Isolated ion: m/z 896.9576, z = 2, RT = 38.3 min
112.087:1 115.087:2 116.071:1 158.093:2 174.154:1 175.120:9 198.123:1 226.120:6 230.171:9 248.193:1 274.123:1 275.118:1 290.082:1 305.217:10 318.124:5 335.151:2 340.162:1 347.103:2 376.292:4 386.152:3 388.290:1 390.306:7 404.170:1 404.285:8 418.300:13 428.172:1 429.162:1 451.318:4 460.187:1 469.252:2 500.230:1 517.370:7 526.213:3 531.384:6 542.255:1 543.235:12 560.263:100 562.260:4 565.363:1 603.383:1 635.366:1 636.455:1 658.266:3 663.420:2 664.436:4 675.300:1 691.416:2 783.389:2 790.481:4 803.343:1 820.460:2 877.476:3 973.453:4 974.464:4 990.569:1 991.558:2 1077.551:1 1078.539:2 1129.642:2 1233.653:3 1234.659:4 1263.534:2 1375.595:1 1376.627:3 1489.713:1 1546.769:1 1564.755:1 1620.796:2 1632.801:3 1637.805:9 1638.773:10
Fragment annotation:
mz,ion
175.12,y1 +R
335.15,y2 +C[+57.0215]
560.26,y4 +PQ
803.34,y6 +QD
973.45,y8 +GL
418.30,b1 +[+304.2071]-L
531.38,b2 +L
691.42,b3 +C[+57.0215]
820.46,b4 +E
877.48,b5 +G
990.57,b6 +L
1233.65,b8 +QD
158.09,y1-NH3
318.12,y2-NH3
542.26,y4-H2O
543.24,y4-NH3
658.27,y5-NH3
390.31,a1
663.42,a3
198.12,internal PQ-CO
226.12,internal PQ
274.12,internal LC[+57.0215]
290.08,internal C[+57.0215]E
347.10,internal C[+57.0215]EG
386.15,internal PQC[+57.0215]
460.19,internal LC[+57.0215]EG
112.09,immonium R-NH3
305.22,whole tag
974.46,y8 13C
1234.66,b8 13C
Proposed sequence: [+304.2071]-LLC[+57.0215]EGLQDPQC[+57.0215]R (prob. 99%)
PTMs: a TMTpro tag on the N-terminus, carbamidomethylation on C3 and carbamidomethylation on C11 | Chemical formula: C68[13C]7H126N20[15N]2O24S2 | Backbone bonds with an ion: 9 of 11 | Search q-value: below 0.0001 | Neutral mass: 1791.901 Da | Order not shown by the fragments: Q7-D8, P9-Q10

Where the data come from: The biological material was derived from Mus musculus. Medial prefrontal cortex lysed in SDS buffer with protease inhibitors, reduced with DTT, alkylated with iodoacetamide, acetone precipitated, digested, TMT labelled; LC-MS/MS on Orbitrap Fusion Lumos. Experimental condition: material: medial prefrontal cortex. The protease used was trypsin. Which instrument? Orbitrap Fusion Lumos.